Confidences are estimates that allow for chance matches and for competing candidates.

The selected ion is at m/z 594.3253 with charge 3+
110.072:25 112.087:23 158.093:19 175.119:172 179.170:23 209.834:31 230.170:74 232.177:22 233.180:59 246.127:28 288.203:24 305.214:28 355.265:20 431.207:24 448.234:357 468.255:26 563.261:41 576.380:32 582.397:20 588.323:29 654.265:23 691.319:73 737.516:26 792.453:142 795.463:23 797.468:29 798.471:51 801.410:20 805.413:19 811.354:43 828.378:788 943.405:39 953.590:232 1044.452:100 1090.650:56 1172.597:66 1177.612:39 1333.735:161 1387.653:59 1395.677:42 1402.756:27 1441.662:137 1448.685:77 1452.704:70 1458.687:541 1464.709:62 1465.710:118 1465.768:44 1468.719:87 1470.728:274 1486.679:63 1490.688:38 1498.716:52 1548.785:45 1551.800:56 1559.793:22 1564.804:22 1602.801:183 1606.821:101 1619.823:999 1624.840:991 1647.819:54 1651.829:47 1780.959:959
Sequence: [+304.2071]-K[+304.2071]TDHQDC[+57.0215]IR [99%]
PTMs: a TMTpro tag on the N-terminus, a TMTpro tag on K1 and carbamidomethylation on C7
Precursor mass error: -0.4 ppm
Share of listed intensity explained: 39%
Cleavages seen: 8 of 8
Observed mass: 1779.954 Da
Stretches of unproven order: none
What each peak is:
m/z 1780.959: p+
m/z 828.378: y6+
m/z 448.234: y3+
m/z 953.590: b3+
m/z 175.119: y1+
m/z 1333.735: b6+
m/z 1044.452: y8+
m/z 691.319: y5+
m/z 1090.650: b4+
m/z 811.354: y6-NH3+
m/z 563.261: y4+
m/z 943.405: y7+
m/z 588.323: p-H2O+++
m/z 305.214: intact tag
m/z 737.516: b1+
m/z 110.072: imm(H)
m/z 288.203: y2+
m/z 431.207: y3-NH3+
m/z 112.087: imm(R-NH3)
m/z 158.093: y1-NH3+

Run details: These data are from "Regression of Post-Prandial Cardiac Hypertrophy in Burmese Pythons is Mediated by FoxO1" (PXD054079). The analysed material came from Python bivittatus. The peptides result from digestion with trypsin. MS used: Q Exactive HF-X. Fragment m/z values are singly charged equivalents where a charge could be assigned, and as recorded otherwise.